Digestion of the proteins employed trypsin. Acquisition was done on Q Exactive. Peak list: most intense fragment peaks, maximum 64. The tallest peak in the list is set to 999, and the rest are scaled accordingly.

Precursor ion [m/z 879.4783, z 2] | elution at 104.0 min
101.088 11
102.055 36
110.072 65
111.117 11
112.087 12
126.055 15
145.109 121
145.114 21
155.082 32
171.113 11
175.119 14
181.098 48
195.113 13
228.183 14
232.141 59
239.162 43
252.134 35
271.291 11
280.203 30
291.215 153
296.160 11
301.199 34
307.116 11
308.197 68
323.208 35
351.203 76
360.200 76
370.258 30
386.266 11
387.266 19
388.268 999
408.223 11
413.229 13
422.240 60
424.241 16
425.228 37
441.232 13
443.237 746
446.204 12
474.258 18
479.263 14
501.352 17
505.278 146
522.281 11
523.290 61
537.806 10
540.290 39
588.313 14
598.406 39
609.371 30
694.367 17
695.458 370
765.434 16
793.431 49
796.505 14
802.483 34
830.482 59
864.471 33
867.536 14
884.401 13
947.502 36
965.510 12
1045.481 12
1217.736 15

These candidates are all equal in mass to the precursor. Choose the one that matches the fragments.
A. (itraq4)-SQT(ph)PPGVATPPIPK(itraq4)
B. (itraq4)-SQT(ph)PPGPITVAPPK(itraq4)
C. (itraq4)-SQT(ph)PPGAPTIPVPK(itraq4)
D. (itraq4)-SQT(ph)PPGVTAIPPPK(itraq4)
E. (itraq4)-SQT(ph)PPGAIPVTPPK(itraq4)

The answer is (itraq4)-SQT(ph)PPGVATPPIPK(itraq4), option A. Tally of matched b and y ions: 11 for A, 6 for B, 6 for C, 8 for D and 6 for E.

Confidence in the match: 99%
Annotated peaks: [(291.215, "y1"), (388.268, "y2"), (501.352, "y3"), (598.406, "y4"), (695.458, "y5"), (796.505, "y6"), (867.536, "y7"), (1217.736, "y11"), (609.371, "y11^2"), (232.141, "b1"), (360.200, "b2"), (370.258, "y2-H2O"), (443.237, "b3-H3PO4"), (540.290, "b4-H3PO4"), (694.367, "b6-H3PO4"), (793.431, "b7-H3PO4"), (864.471, "b8-H3PO4"), (965.510, "b9-H3PO4"), (1045.481, "b9-H2O"), (830.482, "precursor-H3PO4^2"), (155.082, "internal PG"), (171.113, "internal VA"), (195.113, "internal PP"), (252.134, "internal PPG"), (296.160, "internal TPP"), (308.197, "internal PPI"), (351.203, "internal PPGV"), (422.240, "internal PPGVA"), (523.290, "internal PPGVAT"), (145.109, "tag ion")]